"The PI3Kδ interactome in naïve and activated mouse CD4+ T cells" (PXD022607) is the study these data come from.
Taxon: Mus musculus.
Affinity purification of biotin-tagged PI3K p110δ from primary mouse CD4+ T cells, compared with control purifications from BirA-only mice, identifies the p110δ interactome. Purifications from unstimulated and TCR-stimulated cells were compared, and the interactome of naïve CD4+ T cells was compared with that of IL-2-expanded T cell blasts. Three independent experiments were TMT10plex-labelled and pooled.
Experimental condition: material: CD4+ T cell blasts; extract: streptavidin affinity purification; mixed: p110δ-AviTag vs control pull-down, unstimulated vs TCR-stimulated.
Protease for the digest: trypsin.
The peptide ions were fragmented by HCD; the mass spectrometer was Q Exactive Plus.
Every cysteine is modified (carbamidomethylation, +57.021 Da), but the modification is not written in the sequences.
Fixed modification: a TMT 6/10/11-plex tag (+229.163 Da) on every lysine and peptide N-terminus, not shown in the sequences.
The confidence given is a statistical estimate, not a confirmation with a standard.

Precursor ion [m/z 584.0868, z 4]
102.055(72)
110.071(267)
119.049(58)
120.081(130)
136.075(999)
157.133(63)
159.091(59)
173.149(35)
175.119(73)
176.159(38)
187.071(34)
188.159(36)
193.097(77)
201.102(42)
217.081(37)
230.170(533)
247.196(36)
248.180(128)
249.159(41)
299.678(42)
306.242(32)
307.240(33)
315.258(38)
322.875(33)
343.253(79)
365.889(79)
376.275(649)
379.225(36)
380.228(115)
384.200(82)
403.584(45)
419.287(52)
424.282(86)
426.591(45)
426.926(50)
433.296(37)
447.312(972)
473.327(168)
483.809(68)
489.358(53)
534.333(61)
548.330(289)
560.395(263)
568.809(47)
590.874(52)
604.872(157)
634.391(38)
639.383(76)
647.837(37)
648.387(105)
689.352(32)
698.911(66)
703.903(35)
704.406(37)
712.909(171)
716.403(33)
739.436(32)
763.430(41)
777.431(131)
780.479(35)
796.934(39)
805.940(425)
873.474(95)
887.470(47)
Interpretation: LHKEELSEEGYLAK
Confidence: very strong, 99%
PTMs: only the fixed ones | Molecular formula: C97[13C]12H176N21[15N]3O31 | Share of listed intensity explained: 73% | Bond coverage: 12 of 13 | Organism: Mus musculus
Fragment ions: 136.075: imm Y, 447.312: y2, 376.275: y1, 230.170: whole tag, 805.940: b10^2, 548.330: b5^2, 110.071: imm H, 560.395: y3, 712.909: b8^2, 604.872: b6^2, 777.431: b9^2, 648.387: b7^2, 343.253: b1, 365.889: b5^3, 639.383: b7-H2O^2, 102.055: imm E, 483.809: b4^2, 419.287: b3^2, 887.470: b11^2, 403.584: b6^3, 796.934: b10-H2O^2, 315.258: a1, 217.081: int(SE), 704.406: b8-H2O^2 13C, 780.479: y5, 703.903: b8-H2O^2, 187.071: int(EG), 322.875: b4^3